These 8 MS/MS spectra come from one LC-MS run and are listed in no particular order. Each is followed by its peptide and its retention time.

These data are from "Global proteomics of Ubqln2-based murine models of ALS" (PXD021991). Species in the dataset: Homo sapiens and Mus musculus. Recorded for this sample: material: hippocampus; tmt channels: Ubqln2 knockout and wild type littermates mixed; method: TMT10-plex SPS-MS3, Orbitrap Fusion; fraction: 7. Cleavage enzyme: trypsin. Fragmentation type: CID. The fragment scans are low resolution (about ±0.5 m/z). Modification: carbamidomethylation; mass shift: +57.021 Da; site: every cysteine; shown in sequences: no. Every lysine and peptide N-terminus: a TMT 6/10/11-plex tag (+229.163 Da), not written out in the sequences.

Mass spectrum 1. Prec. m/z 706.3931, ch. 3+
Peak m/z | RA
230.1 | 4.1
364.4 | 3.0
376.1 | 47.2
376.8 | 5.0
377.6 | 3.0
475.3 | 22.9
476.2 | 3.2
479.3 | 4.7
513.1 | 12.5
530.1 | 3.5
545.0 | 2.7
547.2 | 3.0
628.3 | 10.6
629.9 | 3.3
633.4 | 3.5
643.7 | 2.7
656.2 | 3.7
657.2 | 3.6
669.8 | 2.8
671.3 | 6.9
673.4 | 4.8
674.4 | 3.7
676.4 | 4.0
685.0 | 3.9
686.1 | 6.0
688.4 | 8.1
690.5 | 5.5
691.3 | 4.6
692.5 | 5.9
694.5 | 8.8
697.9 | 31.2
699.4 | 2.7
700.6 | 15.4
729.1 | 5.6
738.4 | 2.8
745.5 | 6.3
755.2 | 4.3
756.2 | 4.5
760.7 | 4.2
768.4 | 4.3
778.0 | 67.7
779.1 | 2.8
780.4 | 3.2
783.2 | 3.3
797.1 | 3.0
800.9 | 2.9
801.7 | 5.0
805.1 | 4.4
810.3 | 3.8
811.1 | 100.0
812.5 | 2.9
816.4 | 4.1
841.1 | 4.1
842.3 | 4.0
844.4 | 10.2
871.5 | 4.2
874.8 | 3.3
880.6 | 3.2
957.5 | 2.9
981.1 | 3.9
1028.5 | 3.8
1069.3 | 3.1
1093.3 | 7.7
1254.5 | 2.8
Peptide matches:
1. ELTDGVIATFNVDHK: firm
Peak identities:
m/z 376.1: y1
m/z 479.3: b7(2+)
m/z 513.1: y2
m/z 628.3: y3
m/z 688.4: b4
m/z 700.6: precursor-H2O(3+)
m/z 844.4: b6
m/z 957.5: b7
m/z 1028.5: b8
RT: 137.5 min

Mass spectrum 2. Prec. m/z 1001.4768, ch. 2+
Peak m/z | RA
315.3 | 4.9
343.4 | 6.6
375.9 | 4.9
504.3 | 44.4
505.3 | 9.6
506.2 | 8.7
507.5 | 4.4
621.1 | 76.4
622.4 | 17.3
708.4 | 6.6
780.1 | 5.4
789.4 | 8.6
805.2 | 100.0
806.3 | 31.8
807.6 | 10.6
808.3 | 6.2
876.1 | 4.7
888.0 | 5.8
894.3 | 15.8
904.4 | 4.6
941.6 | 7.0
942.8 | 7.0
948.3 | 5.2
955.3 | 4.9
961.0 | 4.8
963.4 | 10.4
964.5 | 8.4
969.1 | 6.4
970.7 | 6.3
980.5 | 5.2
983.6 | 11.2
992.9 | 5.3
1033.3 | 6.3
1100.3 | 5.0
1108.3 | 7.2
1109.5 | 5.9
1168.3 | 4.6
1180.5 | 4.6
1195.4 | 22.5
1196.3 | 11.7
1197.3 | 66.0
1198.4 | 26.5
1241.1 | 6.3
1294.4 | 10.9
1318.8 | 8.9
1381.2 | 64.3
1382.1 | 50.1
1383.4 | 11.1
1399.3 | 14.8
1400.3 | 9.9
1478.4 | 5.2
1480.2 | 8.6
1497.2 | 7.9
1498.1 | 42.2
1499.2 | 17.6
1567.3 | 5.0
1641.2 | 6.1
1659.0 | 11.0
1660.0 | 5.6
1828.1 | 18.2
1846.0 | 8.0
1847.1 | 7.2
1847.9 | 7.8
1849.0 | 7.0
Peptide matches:
1. LYDSVSSTDGEDSLER: firm
Peak identities:
m/z 315.3: a1
m/z 504.3: y4
m/z 505.3: y4 M+1
m/z 621.1: b3
m/z 708.4: b4
m/z 789.4: b5-H2O
m/z 805.2: y7
m/z 806.3: y7 M+1
m/z 894.3: b6
m/z 963.4: b7-H2O
m/z 1108.3: y10
m/z 1195.4: y11
m/z 1196.3: y11 M+1
m/z 1197.3: b9
m/z 1198.4: b9 M+1
m/z 1294.4: y12
m/z 1381.2: y13
m/z 1382.1: y13 M+1
m/z 1383.4: b11
m/z 1478.4: y14-H2O
RT: 78.4 min

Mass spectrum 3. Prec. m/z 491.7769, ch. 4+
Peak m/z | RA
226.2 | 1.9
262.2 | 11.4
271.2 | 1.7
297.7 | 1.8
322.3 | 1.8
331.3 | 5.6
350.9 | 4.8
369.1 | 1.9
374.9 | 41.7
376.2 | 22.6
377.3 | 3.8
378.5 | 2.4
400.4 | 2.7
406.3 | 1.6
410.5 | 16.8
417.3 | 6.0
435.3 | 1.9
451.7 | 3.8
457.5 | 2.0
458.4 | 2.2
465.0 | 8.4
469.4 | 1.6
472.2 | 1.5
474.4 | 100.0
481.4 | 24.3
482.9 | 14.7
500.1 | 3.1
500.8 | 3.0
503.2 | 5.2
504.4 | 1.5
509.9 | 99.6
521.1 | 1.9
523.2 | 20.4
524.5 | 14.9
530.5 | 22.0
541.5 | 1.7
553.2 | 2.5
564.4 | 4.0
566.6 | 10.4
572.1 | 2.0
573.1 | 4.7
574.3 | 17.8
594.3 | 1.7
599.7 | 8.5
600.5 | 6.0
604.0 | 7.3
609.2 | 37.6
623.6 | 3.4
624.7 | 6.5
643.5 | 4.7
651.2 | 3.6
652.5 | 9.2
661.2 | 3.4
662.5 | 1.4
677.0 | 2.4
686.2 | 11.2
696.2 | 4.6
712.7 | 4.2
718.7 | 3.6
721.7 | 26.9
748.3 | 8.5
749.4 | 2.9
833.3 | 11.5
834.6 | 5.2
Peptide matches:
1. TTAASGDLAQAPGAFK: firm
Peak identities:
m/z 262.2: y2(2+)
m/z 374.9: y5(2+)
m/z 376.2: y1
m/z 377.3: y1 M+1
m/z 410.5: y6(2+)
m/z 474.4: y7(2+)
m/z 503.2: b3
m/z 509.9: y8(2+)
m/z 523.2: y2
m/z 566.6: y9(2+)
m/z 574.3: b4
m/z 599.7: b11-H2O(2+)
m/z 609.2: b11(2+)
m/z 652.5: y11(2+)
m/z 686.2: b13(2+)
m/z 721.7: b14(2+)
m/z 748.3: y5
m/z 749.4: y5 M+1
m/z 833.3: b7
RT: 95.1 min

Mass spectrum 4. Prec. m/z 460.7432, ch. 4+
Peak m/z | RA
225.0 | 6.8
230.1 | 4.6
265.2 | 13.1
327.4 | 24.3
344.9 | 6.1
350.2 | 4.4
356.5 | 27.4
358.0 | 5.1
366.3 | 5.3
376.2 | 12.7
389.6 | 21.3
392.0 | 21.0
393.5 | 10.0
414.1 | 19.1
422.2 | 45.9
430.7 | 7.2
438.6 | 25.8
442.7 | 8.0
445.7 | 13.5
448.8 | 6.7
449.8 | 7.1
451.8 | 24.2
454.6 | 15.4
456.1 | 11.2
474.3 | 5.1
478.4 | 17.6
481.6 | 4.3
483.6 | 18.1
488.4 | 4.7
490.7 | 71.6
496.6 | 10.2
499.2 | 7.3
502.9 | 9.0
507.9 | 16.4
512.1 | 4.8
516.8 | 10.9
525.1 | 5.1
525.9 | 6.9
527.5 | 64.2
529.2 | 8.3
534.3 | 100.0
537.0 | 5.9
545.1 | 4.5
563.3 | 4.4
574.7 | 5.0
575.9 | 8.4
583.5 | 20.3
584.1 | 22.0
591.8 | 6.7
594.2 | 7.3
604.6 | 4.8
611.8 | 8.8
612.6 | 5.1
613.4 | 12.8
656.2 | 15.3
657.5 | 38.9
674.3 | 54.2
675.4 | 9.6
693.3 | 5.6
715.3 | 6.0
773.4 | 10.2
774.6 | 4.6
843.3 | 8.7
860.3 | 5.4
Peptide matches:
1. ALIFVSHGAGEHCGR: firm
Peak identities:
m/z 265.2: y4(2+)
m/z 356.5: y10(3+)
m/z 389.6: y11(3+)
m/z 392.0: y3
m/z 393.5: y7(2+)
m/z 414.1: b2
m/z 422.2: y8(2+)
m/z 438.6: y12(3+)
m/z 483.6: b12(3+)
m/z 490.7: y9(2+)
m/z 512.1: y4-NH3
m/z 527.5: b8(2+) or b3
m/z 529.2: y4
m/z 534.3: y10(2+)
m/z 563.3: b9(2+)
m/z 584.1: y11(2+)
m/z 591.8: b10(2+)
m/z 656.2: b11(2+) or b4-H2O
m/z 657.5: y12(2+)
m/z 674.3: b4
m/z 675.4: b4 M+1
m/z 715.3: y6
m/z 773.4: b5
m/z 774.6: b5 M+1
m/z 843.3: y8
m/z 860.3: b6
RT: 62.8 min

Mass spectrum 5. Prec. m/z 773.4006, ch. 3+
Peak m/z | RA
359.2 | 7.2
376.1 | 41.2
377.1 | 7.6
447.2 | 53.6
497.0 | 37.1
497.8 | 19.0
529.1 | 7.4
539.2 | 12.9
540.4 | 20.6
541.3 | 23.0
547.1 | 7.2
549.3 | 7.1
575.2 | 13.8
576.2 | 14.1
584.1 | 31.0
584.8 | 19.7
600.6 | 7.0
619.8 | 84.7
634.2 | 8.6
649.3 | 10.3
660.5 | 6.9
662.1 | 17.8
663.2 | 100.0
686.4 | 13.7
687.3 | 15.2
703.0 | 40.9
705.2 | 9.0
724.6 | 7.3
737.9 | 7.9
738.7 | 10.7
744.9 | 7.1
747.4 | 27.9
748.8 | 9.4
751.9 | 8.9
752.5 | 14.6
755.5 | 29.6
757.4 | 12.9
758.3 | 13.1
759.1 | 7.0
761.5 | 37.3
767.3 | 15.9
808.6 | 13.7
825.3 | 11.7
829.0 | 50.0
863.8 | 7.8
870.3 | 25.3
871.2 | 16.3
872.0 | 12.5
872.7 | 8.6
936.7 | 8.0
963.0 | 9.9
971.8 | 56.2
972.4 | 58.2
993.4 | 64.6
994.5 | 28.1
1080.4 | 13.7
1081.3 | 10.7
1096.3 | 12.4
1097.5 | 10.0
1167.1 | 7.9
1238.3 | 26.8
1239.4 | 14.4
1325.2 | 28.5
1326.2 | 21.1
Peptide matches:
1. EPADLDPEAASPAYSQAK: firm
Peak identities:
m/z 376.1: y1
m/z 377.1: y1 M+1
m/z 447.2: y2
m/z 497.0: y7(2+)
m/z 575.2: y3
m/z 576.2: y9(2+)
m/z 584.1: b9(2+)
m/z 619.8: b10(2+)
m/z 662.1: y4
m/z 663.2: b11(2+)
m/z 703.0: b12-H2O(2+)
m/z 724.6: y12(2+)
m/z 747.4: b13(2+)
m/z 767.3: precursor-H2O(3+)
m/z 825.3: y5
m/z 829.0: b14(2+)
m/z 870.3: b6
m/z 871.2: b6 M+1
m/z 872.7: b15(2+)
m/z 936.7: b16(2+)
m/z 963.0: b17-H2O(2+)
m/z 972.4: b17(2+)
m/z 993.4: y7
m/z 994.5: y7 M+1
m/z 1080.4: y8
m/z 1081.3: y8 M+1
m/z 1096.3: b8
m/z 1097.5: b8 M+1
m/z 1238.3: b10
m/z 1239.4: b10 M+1
RT: 93.9 min

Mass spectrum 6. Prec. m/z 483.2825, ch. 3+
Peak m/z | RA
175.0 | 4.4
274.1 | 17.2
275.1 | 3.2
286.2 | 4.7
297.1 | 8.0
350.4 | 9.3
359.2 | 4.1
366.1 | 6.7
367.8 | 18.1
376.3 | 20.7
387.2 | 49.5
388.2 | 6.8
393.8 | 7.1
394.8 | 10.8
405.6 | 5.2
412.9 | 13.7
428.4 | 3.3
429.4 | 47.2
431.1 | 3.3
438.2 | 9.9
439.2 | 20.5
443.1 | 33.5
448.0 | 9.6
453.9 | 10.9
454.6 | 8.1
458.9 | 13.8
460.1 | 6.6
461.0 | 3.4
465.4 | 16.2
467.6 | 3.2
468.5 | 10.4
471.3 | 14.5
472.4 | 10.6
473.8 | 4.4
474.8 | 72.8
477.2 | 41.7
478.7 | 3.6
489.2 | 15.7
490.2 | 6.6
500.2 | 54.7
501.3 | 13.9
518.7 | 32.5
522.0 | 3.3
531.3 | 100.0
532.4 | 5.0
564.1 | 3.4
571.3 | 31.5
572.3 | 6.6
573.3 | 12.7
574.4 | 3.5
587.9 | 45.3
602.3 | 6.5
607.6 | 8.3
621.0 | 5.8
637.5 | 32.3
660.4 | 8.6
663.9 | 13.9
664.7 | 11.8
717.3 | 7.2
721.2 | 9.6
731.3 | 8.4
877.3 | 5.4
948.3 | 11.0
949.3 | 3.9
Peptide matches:
1. MVLSGCAIIVR: firm
Peak identities:
m/z 175.0: y1
m/z 274.1: y2
m/z 286.2: y5(2+)
m/z 359.2: b5(2+)
m/z 366.1: y6(2+)
m/z 387.2: y3
m/z 388.2: y3 M+1
m/z 394.8: y7(2+)
m/z 438.2: y8(2+)
m/z 439.2: b6(2+)
m/z 474.8: b7(2+)
m/z 477.2: precursor-H2O(3+)
m/z 500.2: y4
m/z 501.3: y4 M+1
m/z 531.3: b8(2+)
m/z 571.3: y5
m/z 572.3: y5 M+1
m/z 573.3: b3
m/z 574.4: b3 M+1
m/z 587.9: b9(2+)
m/z 637.5: b10(2+)
m/z 660.4: b4
m/z 717.3: b5
m/z 731.3: y6
m/z 877.3: b6
m/z 948.3: b7
m/z 949.3: b7 M+1
RT: 126.0 min

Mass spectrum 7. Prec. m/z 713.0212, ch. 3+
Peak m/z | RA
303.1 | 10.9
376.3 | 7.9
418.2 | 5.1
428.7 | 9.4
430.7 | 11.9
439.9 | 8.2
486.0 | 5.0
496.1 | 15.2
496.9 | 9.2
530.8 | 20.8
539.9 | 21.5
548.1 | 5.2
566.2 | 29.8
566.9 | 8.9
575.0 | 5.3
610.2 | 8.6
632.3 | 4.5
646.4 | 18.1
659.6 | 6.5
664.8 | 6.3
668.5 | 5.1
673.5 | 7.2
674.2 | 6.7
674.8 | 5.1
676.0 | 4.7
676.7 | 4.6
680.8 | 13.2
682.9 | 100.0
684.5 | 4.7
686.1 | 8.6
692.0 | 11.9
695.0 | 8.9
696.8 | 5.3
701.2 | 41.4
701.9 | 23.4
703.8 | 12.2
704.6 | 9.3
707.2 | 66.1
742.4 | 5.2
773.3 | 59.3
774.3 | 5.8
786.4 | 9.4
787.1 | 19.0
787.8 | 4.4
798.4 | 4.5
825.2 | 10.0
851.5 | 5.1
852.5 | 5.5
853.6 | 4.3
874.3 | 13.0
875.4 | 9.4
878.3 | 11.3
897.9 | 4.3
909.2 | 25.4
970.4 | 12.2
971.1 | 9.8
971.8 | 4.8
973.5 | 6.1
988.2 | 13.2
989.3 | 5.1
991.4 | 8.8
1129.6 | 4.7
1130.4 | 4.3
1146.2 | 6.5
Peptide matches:
1. SMVMSLLSANTPEEDQR: firm
Peak identities:
m/z 303.1: y2
m/z 418.2: y3
m/z 439.9: b6(2+)
m/z 539.9: b8(2+)
m/z 632.3: b10(2+)
m/z 676.0: y5
m/z 682.9: b11(2+)
m/z 707.2: precursor-H2O(3+)
m/z 773.3: y6
m/z 774.3: y6 M+1
m/z 851.5: b14-H2O(2+)
m/z 874.3: y7
m/z 875.4: y7 M+1
m/z 878.3: b6
m/z 988.2: y8
m/z 989.3: y8 M+1
m/z 991.4: b7
m/z 1146.2: y10
RT: 140.8 min

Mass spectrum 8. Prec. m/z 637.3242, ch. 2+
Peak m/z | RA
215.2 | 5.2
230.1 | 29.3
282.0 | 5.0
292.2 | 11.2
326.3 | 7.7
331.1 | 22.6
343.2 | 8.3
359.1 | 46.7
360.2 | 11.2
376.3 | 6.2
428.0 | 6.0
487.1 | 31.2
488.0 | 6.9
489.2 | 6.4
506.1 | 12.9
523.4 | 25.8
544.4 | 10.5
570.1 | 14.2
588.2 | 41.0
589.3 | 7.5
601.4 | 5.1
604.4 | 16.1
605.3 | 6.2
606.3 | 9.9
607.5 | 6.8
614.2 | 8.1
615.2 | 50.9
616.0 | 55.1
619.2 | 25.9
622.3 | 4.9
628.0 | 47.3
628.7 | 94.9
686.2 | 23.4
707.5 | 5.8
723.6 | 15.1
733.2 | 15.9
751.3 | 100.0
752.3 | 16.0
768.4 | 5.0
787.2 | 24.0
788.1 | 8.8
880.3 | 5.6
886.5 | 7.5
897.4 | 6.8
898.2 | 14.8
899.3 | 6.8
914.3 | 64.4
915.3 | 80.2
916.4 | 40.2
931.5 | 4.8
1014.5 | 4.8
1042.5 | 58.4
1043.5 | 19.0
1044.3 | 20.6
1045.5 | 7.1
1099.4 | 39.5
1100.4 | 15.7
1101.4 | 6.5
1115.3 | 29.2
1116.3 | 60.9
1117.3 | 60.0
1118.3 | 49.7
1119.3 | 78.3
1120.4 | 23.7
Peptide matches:
1. EQTYYQGR: firm
Peak identities:
m/z 331.1: a1
m/z 359.1: b1
m/z 487.1: b2
m/z 488.0: b2 M+1
m/z 506.1: y4-NH3
m/z 570.1: b3-H2O
m/z 588.2: b3
m/z 589.3: b3 M+1
m/z 628.0: precursor-H2O(2+)
m/z 686.2: y5
m/z 733.2: b4-H2O
m/z 751.3: b4
m/z 752.3: b4 M+1
m/z 787.2: y6
m/z 788.1: y6 M+1
m/z 898.2: y7-NH3
m/z 899.3: y7-NH3 M+1
m/z 914.3: b5
m/z 915.3: y7
m/z 916.4: y7 M+1
m/z 1042.5: b6
m/z 1043.5: b6 M+1
m/z 1099.4: b7
m/z 1100.4: b7 M+1
RT: 13.3 min